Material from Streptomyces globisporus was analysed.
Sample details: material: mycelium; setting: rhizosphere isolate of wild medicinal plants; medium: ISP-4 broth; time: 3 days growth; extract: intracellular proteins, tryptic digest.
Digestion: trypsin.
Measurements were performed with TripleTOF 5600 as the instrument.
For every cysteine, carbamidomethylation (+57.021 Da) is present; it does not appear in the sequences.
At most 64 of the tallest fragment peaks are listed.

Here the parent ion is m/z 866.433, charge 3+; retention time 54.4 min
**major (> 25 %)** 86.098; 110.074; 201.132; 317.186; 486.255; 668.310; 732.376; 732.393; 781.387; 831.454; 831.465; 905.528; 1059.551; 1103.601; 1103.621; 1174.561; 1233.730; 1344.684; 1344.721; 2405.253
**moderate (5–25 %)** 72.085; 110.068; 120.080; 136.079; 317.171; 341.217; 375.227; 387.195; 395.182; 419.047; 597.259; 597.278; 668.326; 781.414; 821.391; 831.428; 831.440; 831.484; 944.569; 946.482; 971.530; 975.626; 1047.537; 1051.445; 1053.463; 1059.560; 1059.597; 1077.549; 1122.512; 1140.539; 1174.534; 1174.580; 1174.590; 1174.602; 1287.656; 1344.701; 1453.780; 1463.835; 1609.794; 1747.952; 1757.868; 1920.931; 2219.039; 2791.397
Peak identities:
732.393 y6
831.454 y7 +V
1059.560 y9 +DL
1174.590 y10 +D
1287.656 y11 +L
1344.701 y12 +G
395.182 b3 +AWH
597.259 b5 +MA
668.310 b6 +A
781.387 b7 +L
1140.539 b11
1122.512 b11-H2O
86.098 imm(L/I)
110.074 imm(H)
Match: AWHMAALSQGSLGLDDLVDELSRL [90%]
Molecular formula: C113H181N31O37S | Bond coverage: 11 of 23 | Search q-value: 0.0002 | Neutral mass: 2596.277 Da | Order not shown by the fragments: A1-H3, M4-A5, S8-S11, D16-L17, D19-L24